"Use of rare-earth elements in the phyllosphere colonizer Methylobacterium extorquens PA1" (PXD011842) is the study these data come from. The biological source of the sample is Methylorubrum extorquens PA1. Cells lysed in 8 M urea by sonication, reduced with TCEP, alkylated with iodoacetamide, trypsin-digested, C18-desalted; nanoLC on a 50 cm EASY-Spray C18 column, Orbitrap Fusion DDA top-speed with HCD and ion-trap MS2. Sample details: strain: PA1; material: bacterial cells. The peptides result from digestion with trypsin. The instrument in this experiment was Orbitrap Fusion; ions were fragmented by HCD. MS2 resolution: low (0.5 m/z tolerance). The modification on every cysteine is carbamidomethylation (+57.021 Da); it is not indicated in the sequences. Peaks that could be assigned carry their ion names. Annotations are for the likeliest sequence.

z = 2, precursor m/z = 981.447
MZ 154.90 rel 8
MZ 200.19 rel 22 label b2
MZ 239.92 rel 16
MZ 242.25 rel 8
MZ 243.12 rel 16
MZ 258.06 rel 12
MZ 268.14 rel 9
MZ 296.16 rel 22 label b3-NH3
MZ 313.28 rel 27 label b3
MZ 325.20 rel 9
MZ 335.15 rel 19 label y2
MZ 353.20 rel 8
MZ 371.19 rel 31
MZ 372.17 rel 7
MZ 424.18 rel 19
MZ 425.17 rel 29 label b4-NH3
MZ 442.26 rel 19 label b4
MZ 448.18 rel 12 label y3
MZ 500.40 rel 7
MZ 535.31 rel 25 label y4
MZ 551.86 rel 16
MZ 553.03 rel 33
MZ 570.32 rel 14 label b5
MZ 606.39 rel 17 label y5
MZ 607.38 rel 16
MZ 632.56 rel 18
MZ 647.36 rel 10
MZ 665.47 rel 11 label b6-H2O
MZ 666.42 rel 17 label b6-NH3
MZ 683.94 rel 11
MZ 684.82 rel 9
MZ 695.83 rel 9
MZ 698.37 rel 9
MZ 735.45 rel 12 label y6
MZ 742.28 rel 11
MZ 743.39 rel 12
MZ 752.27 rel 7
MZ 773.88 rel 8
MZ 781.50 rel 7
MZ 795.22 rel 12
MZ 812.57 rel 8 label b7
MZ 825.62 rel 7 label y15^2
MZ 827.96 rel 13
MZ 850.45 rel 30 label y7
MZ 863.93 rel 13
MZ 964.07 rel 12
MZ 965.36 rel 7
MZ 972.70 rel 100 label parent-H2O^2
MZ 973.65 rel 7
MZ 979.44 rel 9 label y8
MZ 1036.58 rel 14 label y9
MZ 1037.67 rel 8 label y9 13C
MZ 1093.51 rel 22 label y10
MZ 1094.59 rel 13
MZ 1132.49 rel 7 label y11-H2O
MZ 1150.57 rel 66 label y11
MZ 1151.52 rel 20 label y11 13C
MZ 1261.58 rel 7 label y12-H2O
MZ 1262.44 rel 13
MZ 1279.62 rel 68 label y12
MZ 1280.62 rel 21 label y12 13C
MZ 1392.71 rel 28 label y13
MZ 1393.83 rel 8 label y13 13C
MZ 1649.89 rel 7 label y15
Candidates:
* QAIEQLEGGGEDEASLCR 99%
Molecular formula: C78H128N24O33S
Explained intensity: 62%
Bonds covered: 15 of 17
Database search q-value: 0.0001
Order not shown by the fragments: Q1-A2, C17-R18